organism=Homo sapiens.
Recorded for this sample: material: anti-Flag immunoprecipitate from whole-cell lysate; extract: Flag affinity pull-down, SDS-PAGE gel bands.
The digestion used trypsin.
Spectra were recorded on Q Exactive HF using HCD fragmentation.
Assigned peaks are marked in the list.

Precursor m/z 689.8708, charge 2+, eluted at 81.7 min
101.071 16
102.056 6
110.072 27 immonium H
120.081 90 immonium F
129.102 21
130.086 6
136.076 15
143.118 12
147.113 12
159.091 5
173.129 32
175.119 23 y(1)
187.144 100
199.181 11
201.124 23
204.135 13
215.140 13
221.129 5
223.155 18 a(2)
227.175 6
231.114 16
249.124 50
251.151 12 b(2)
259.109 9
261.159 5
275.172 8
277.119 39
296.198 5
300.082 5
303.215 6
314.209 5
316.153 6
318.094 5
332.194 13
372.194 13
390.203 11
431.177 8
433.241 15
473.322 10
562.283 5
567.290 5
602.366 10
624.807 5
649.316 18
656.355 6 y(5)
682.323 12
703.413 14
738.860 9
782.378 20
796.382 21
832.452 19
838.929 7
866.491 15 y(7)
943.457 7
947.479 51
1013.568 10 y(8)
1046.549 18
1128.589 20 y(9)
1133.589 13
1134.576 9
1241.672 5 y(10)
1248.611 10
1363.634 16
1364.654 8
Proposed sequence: HIDFPIPC(pam)PLR (70%); or something else (30%)
Precursor neutral mass: 1377.727 Da